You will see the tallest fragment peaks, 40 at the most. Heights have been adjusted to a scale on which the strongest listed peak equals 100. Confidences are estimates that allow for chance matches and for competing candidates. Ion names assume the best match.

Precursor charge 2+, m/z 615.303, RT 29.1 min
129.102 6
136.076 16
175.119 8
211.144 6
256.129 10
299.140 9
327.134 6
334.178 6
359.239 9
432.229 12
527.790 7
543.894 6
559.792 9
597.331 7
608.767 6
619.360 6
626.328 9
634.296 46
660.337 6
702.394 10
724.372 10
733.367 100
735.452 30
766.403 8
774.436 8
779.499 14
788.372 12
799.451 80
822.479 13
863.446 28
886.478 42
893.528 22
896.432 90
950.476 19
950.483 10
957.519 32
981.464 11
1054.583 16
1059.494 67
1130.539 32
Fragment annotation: 136.076 (Imm-Y); 175.119 (y1); 299.140 (internal YY-CO); 327.134 (internal YY); 334.178 (b3); 359.239 (y3); 634.296 (y5); 733.367 (y6); 896.432 (y7); 1059.494 (y8); 1130.539 (y9)
Best hit: VAYYVC[Carbamidomethyl]DAIR [confident]
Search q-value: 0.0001
Organism: Chlamydomonas reinhardtii
Order not shown by the fragments: C6-D7, A8-I9

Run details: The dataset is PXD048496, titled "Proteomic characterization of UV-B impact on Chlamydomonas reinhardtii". The sample was prepared from Chlamydomonas reinhardtii. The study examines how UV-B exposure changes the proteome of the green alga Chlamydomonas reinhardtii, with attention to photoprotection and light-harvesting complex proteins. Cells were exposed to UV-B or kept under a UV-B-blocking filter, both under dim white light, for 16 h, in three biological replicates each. Cells disrupted with glass beads; membrane-enriched pellet solubilized in SDS/Laemmli, stacked in NuPAGE gel, in-gel trypsin digestion; nanoLC-MS/MS on a C18 column with 120-min gradient, Q Exactive HF, label-free. Sample details: material: cells, membrane-enriched pellet; treatment: UV-B; time: 16 h; medium: High Salt Medium. The proteins underwent trypsin digestion. Measurements were performed with Q Exactive HF as the instrument.